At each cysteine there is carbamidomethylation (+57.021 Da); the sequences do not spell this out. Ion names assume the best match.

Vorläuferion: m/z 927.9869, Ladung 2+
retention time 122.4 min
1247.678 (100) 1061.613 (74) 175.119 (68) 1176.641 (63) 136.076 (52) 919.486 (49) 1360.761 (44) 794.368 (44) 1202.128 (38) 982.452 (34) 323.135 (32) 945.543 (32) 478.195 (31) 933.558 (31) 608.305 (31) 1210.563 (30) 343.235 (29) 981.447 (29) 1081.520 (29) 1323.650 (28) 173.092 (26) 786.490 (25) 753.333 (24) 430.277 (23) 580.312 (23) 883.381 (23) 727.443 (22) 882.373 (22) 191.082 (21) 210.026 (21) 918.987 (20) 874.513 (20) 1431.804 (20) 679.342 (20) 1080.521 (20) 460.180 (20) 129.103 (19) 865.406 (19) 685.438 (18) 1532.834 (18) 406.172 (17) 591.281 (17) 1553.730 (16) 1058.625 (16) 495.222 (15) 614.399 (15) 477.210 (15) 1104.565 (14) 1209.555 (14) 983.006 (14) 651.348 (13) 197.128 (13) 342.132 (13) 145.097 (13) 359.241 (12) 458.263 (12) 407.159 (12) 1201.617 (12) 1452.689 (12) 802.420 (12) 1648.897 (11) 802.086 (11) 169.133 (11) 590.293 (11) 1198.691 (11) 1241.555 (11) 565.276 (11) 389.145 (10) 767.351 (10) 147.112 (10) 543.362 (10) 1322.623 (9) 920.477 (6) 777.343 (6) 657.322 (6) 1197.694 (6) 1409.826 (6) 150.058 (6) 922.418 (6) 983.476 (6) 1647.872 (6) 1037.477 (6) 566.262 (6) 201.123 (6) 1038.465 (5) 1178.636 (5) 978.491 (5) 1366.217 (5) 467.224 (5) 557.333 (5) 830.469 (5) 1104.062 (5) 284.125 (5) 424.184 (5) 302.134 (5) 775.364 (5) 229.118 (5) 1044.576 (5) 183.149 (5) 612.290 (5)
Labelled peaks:
175.119  y1
359.241  y3
430.277  y4
543.362  y5
614.399  y6
685.438  y7
786.490  y8
933.558  y9
1061.613  y10
1176.641  y11
1247.678  y12
1360.761  y13
1431.804  y14
1532.834  y15
323.135  b3
424.184  b4
495.222  b5
608.305  b6
679.342  b7
794.368  b8
922.418  b9
1044.576  y10-17
580.312  y11-17^2
406.172  b4-18
407.159  b4-17
477.210  b5-18
478.195  b5-17
590.293  b6-18
591.281  b6-17
777.343  b8-17
612.290  b12-18^2
467.224  a5
651.348  a7
918.987  precursor-18^2
919.486  precursor-17^2
145.097  internal-TA-28
173.092  internal-TA
Sequences that fit:
  KGDTALADQFTAAIAAIR plus a sodium ion in place of a proton (+21.982 Da), site not determined (0.90)
Precursor neutral mass: 1853.959 Da

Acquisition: Proteolysis was carried out with trypsin. Measurements were performed with Q Exactive as the instrument.